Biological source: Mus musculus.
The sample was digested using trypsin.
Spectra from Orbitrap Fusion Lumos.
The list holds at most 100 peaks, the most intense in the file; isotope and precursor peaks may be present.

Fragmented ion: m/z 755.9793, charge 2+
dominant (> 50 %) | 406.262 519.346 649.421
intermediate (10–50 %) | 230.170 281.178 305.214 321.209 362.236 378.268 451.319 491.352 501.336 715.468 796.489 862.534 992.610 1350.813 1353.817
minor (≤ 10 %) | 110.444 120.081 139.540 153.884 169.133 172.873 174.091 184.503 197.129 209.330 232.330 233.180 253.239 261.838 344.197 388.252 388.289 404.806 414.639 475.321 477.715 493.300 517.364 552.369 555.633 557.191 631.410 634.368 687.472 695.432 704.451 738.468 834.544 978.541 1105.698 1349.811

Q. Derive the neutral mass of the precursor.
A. Mass (neutral) 1509.944 Da, computed as (m/z − 1.00728) × 2.

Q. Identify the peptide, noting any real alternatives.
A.
1. (tmtpro)-TLPVFPTK(tmtpro) [very high, 99%]

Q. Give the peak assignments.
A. imm. F (120.081), internal PV-CO (169.133), internal PV (197.129), tag ion (305.214), internal PVF (344.197), a1 (378.268), b1 (406.262), y1 (451.319), a2 (491.352), b2-H2O (501.336), b2 (519.346), y2 (552.369), y3-H2O (631.410), y3 (649.421), a4 (687.472), b4 (715.468), y4 (796.489), a5 (834.544), b5 (862.534), y6 (992.610), y7 (1105.698)